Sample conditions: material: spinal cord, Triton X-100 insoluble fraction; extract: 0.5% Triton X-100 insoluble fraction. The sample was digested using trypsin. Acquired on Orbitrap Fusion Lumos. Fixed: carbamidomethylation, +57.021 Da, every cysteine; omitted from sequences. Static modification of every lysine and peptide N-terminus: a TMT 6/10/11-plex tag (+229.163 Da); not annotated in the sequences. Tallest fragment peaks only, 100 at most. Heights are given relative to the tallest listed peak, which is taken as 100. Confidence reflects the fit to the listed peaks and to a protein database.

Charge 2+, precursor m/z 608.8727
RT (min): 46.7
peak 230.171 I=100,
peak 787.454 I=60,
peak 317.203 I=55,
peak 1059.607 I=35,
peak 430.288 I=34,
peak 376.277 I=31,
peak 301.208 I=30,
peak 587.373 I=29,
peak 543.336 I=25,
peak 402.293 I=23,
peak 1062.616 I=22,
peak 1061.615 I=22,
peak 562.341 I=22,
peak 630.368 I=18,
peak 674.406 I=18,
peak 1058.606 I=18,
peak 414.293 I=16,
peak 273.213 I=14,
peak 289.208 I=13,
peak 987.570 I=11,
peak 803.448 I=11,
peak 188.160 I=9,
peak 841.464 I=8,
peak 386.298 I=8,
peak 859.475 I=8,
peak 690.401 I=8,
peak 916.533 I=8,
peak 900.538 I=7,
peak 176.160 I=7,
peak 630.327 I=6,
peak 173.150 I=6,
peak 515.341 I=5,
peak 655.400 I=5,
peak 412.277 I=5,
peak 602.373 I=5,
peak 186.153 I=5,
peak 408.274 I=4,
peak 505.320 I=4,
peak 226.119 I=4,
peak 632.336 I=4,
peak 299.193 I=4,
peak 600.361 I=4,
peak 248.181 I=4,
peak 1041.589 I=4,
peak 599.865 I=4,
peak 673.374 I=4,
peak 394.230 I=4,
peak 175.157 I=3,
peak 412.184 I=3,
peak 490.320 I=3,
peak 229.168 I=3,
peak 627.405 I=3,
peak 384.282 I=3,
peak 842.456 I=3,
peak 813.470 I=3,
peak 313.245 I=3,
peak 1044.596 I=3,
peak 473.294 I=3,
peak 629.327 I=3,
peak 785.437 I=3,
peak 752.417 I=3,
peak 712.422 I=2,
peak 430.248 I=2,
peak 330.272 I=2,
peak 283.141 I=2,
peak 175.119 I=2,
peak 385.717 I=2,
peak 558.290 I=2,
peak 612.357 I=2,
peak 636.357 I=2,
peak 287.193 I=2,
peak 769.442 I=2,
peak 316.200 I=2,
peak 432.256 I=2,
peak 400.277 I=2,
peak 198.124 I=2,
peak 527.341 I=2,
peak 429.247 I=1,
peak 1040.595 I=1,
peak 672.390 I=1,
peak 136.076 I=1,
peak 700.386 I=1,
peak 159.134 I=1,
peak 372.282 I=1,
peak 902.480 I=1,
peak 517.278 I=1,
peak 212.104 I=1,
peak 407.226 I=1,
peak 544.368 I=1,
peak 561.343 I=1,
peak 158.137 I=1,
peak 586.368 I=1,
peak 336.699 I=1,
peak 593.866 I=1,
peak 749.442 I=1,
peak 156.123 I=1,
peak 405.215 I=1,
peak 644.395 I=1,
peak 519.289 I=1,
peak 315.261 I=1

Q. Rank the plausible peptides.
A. AIESPNK [very strong, 99%]

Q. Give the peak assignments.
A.
376.277 y1
490.320 y2
587.373 y3
674.406 y4
803.448 y5
916.533 y6
301.208 b1
414.293 b2
543.336 b3
630.368 b4
841.464 b6
473.294 y2-NH3
785.437 y5-H2O
612.357 b4-H2O
273.213 a1
386.298 a2
515.341 a3
602.373 a4
813.470 a6
599.865 prec-H2O²⁺
600.361 prec-NH3²⁺
230.171 intact tag